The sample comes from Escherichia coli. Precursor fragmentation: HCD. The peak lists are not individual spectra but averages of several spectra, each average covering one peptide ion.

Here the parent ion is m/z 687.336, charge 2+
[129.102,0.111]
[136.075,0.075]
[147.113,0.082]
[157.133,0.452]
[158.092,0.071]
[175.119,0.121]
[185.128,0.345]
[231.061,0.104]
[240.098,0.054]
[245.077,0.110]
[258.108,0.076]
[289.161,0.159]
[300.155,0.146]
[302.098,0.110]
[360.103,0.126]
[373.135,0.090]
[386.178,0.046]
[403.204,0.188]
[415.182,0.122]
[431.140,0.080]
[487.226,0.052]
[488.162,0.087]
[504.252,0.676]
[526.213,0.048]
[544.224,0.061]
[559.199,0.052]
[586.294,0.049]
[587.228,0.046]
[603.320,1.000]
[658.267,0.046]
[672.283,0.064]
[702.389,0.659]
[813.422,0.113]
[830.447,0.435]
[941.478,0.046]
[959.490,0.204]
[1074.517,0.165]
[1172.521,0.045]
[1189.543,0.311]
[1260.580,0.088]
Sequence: LADDEQVVTNGGR
Confidence: almost certain
Theoretical neutral mass: 1372.6583 Da
Intensity explained: 94%
Protein: Phosphoribosylamine--glycine ligase (purD, P15640)
Organism: Escherichia coli
Order taken from the database: none
Ion assignments:
[129.102,0.111] = none
[136.075,0.075] = none
[147.113,0.082] = none
[157.133,0.452] = a2
[158.092,0.071] = y1-NH3
[175.119,0.121] = y1
[185.128,0.345] = b2
[231.061,0.104] = internal-DD
[240.098,0.054] = internal-EQ-H2O
[245.077,0.110] = internal-DE
[258.108,0.076] = internal-EQ
[289.161,0.159] = y3
[300.155,0.146] = b3
[302.098,0.110] = internal-ADD
[360.103,0.126] = internal-DDE
[373.135,0.090] = internal-DEQ
[386.178,0.046] = y4-NH3
[403.204,0.188] = y4
[415.182,0.122] = b4
[431.140,0.080] = internal-ADDE
[487.226,0.052] = y5-NH3
[488.162,0.087] = internal-DDEQ
[504.252,0.676] = y5
[526.213,0.048] = b5-H2O
[544.224,0.061] = b5
[559.199,0.052] = none
[586.294,0.049] = y6-NH3
[587.228,0.046] = none
[603.320,1.000] = y6
[658.267,0.046] = none
[672.283,0.064] = b6
[702.389,0.659] = y7
[813.422,0.113] = y8-NH3
[830.447,0.435] = y8
[941.478,0.046] = y9-H2O
[959.490,0.204] = y9
[1074.517,0.165] = y10
[1172.521,0.045] = y11-NH3
[1189.543,0.311] = y11
[1260.580,0.088] = y12